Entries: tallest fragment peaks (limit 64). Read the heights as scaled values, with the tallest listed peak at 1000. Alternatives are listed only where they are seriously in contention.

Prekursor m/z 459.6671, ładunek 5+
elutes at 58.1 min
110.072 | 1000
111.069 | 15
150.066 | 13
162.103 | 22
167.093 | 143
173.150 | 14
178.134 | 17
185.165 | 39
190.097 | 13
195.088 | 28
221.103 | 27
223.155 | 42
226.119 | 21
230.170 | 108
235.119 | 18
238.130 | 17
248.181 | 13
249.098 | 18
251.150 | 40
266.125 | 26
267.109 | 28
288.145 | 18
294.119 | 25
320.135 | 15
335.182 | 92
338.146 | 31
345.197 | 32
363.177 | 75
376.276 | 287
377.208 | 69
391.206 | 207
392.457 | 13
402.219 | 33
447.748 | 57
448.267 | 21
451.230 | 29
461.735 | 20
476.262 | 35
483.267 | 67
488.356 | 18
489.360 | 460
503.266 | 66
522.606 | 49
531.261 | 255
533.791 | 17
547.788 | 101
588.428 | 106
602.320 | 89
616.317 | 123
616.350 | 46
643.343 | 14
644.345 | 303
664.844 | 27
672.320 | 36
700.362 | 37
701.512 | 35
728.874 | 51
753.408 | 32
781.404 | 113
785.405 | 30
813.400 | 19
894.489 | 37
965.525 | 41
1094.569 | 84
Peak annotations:
| m/z | ion |
|---|---|
| 110.072 | imm. H |
| 167.093 | internal GH-CO |
| 195.088 | internal GH |
| 223.155 | internal LH-CO |
| 226.119 | internal PAG |
| 230.170 | whole tag |
| 235.119 | internal HP |
| 249.098 | internal EH-H2O |
| 251.150 | internal LH |
| 266.125 | internal AGH |
| 267.109 | internal EH |
| 320.135 | internal AEH-H2O |
| 338.146 | internal AEH |
| 345.197 | b1 |
| 363.177 | internal HPAG |
| 376.276 | y1 |
| 391.206 | b5++ |
| 402.219 | b2 |
| 447.748 | b6++ |
| 451.230 | internal HIAE |
| 476.262 | internal PAGHL |
| 483.267 | b7++ |
| 489.360 | y2 |
| 503.266 | a3 |
| 531.261 | b3 |
| 547.788 | b8++ |
| 588.428 | y3 |
| 616.317 | b9++ |
| 616.350 | a4 |
| 644.345 | b4 |
| 664.844 | b10++ |
| 700.362 | b11++ |
| 701.512 | y4 |
| 728.874 | b12++ |
| 753.408 | a5 |
| 781.404 | b5 |
| 894.489 | b6 |
| 965.525 | b7 |
| 1094.569 | b8 |
Top hit: [TMT6plex]-DGELHIAEHPAGHLVLK[TMT6plex] (near certain)
Modified residues: a TMT 6/10/11-plex tag on the N-terminus and a TMT 6/10/11-plex tag on K17; Monoisotopic mass: 2293.2948 Da; Mass error: +1.9 ppm; Intensity explained: 86%; From protein: Pumilio homolog 3 (PUM3, Q15397); Location: 543-559; Stretches of unproven order: none

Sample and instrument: Sample: Homo sapiens. Sample details: run type: fraction series; material: cells; fraction: 4. The peptides result from digestion with trypsin. Fragment spectra were generated by HCD and measured on Q Exactive HF.